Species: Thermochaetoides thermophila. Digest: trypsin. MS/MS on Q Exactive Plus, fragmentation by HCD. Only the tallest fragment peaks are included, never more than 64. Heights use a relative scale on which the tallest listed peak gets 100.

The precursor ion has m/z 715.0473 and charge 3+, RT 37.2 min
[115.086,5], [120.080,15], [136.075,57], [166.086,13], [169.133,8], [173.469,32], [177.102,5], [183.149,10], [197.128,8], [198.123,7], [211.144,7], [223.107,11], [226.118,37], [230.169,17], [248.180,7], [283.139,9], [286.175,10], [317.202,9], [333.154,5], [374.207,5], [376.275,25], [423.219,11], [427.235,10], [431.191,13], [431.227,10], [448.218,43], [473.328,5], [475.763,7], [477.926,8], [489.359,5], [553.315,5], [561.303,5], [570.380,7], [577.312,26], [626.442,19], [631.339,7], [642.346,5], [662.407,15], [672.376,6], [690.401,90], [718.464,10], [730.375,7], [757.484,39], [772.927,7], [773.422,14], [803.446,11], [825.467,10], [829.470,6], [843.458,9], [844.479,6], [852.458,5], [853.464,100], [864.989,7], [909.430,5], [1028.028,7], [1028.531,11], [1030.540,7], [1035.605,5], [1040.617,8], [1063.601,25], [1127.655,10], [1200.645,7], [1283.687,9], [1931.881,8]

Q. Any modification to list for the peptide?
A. Yes. Modification list: a TMT 6/10/11-plex tag on the N-terminus.

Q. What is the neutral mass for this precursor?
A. Neutral mass: 2142.120 Da; formula: (m/z − 1.00728) × 3.

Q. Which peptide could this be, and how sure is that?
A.
* (tmt)-SPYIYPLYGLGELPQGF, 0.99

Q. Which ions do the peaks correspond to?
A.
ion	m/z
imm(F)	120.080
imm(Y)	136.075
y1+	166.086
int(PL-CO)	183.149
int(PQ-CO)	198.123
int(PL)	211.144
y2+	223.107
int(PQ)	226.118
cleaved tag	230.169
int(PQG)	283.139
b1+	317.202
y3-H2O+	333.154
int(PYI)	374.207
y4-NH3+	431.191
int(PLYG)	431.227
y4+	448.218
y5+	561.303
b3+	577.312
a4+	662.407
b4+	690.401
a5+	825.467
b5+	853.464
a7+	1035.605
b7+	1063.601
b9+	1283.687

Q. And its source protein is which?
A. Rab GDP dissociation inhibitor (CTHT_0029670, G0S8F2, Chaetomium thermophilum), residues 234 to 250.

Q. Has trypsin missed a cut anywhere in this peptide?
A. No site was missed.